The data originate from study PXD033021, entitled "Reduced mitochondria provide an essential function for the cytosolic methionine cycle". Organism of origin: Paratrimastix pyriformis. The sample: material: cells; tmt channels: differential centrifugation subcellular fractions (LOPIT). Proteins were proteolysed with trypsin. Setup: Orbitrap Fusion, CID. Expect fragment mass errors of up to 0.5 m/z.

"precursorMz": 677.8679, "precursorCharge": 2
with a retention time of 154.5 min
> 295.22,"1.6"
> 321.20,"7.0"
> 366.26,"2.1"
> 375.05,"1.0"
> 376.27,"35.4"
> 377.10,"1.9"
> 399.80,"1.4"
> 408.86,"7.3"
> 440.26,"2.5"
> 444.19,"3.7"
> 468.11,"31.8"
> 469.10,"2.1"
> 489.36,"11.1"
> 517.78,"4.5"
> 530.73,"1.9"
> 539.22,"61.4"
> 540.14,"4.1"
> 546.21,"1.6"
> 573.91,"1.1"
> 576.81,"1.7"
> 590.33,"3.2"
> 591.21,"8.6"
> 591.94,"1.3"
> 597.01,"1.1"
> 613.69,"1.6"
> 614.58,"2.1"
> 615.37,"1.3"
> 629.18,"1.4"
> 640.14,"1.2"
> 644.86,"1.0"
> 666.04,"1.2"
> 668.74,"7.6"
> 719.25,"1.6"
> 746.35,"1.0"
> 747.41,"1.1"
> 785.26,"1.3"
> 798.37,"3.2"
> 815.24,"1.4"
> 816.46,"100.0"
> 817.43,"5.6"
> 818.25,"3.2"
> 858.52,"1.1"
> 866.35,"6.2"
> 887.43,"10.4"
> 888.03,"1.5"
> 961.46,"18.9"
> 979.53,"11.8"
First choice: [Acetyl]-MFFAPETIK[TMT6plex]
Match probability: 0.99
PTMs: acetylation on the N-terminus and a TMT 6/10/11-plex tag on K9 | Elemental formula: C62[13C]4H100N11[15N]O16S | Precursor mass error: +0.5 ppm | Share of listed intensity explained: 88% | Protein match: Ribonucleases P/MRP protein subunit RPP40 (PAPYR_2022, A0ABQ8URI4) | Position in protein: 1-9 | Taxon: Paratrimastix pyriformis
Fragment matches:
> 295.22,"1.6" ?
> 321.20,"7.0" b2
> 366.26,"2.1" ?
> 375.05,"1.0" ?
> 376.27,"35.4" y1
> 377.10,"1.9" y1 13C
> 399.80,"1.4" ?
> 408.86,"7.3" y5(2+)
> 440.26,"2.5" a3
> 444.19,"3.7" y6(2+)
> 468.11,"31.8" b3
> 469.10,"2.1" b3 13C
> 489.36,"11.1" y2
> 517.78,"4.5" y7(2+)
> 530.73,"1.9" ?
> 539.22,"61.4" b4
> 540.14,"4.1" b4 13C
> 546.21,"1.6" ?
> 573.91,"1.1" ?
> 576.81,"1.7" ?
> 590.33,"3.2" y3
> 591.21,"8.6" y8(2+)
> 591.94,"1.3" ?
> 597.01,"1.1" ?
> 613.69,"1.6" ?
> 614.58,"2.1" ?
> 615.37,"1.3" ?
> 629.18,"1.4" ?
> 640.14,"1.2" ?
> 644.86,"1.0" ?
> 666.04,"1.2" ?
> 668.74,"7.6" ?
> 719.25,"1.6" ?
> 746.35,"1.0" ?
> 747.41,"1.1" ?
> 785.26,"1.3" ?
> 798.37,"3.2" y5-H2O
> 815.24,"1.4" ?
> 816.46,"100.0" y5
> 817.43,"5.6" y5 13C
> 818.25,"3.2" ?
> 858.52,"1.1" ?
> 866.35,"6.2" b7
> 887.43,"10.4" y6
> 888.03,"1.5" ?
> 961.46,"18.9" b8-H2O
> 979.53,"11.8" b8